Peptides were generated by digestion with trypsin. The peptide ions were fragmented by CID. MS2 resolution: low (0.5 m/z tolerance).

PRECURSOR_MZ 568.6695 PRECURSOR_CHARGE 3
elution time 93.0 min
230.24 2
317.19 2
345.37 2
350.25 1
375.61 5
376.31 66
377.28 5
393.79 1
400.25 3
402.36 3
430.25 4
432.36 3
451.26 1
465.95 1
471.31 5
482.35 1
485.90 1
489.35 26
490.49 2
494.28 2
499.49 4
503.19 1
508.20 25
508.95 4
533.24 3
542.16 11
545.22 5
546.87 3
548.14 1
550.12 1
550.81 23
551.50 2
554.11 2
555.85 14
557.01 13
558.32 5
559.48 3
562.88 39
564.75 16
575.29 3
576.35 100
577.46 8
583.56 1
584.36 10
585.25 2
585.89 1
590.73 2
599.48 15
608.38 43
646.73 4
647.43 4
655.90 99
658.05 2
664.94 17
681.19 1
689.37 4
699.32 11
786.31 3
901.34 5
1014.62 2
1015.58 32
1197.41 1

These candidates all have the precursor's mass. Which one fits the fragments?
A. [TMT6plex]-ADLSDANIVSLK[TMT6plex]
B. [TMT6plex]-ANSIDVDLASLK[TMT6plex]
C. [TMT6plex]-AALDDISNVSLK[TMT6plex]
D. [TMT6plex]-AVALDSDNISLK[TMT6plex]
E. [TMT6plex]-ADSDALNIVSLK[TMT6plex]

[TMT6plex]-AVALDSDNISLK[TMT6plex], choice D.

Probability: 99%
Fragment matches:
  376.31 y1+
  489.35 y2+
  576.35 y3+
  689.37 y4+
  345.37 y4++
  402.36 y5++
  400.25 b2+
  584.36 b4+
  699.32 b5+
  786.31 b6+
  901.34 b7+
  1015.58 b8+
  508.20 b8++
  564.75 b9++
  608.38 b10++
  664.94 b11++
  558.32 y3-H2O+
  494.28 y7-H2O++
  555.85 b9-H2O++
  599.48 b10-H2O++
  655.90 b11-H2O++
  562.88 precursor-H2O+++
  377.28 y1+ isotope
  490.49 y2+ isotope
  577.46 y3+ isotope
  585.25 b4+ isotope